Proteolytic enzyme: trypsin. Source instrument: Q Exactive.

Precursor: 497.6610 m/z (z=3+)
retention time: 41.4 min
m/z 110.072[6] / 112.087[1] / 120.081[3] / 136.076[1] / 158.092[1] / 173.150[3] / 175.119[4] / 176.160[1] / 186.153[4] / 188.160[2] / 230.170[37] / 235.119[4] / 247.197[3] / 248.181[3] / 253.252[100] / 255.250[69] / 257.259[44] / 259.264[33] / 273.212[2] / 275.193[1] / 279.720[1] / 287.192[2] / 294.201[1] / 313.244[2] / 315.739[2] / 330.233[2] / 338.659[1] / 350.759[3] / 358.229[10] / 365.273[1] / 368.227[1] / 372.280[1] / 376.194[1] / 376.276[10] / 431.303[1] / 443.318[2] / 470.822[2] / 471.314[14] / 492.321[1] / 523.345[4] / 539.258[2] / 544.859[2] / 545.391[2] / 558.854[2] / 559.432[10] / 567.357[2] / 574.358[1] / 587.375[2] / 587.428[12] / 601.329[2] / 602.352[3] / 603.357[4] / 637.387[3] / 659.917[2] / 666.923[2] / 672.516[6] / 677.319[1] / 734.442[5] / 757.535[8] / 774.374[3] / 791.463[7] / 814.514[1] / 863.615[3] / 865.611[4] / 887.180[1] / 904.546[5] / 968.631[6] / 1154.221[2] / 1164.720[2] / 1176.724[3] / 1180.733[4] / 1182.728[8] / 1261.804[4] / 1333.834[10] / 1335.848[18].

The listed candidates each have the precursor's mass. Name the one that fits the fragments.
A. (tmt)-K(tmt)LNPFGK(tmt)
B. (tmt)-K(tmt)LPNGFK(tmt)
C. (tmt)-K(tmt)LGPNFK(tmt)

Answer: C

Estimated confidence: secure
Assigned peaks:
cleaved tag 230.170
b1 587.428
y1 376.276
a1 559.432
b3 757.535
y5 791.463
a2 672.516
b5 968.631
y4 734.442
y6 904.546
y2 523.345
imm F 120.081
y3 637.387
b2^2 350.759
Apparently also in the isolation window: (tmt)-GALMLPHYNSR [z=3] - y1 175.119, b2 358.229, y3 376.194, b3 471.314, y4 539.258, b4 602.352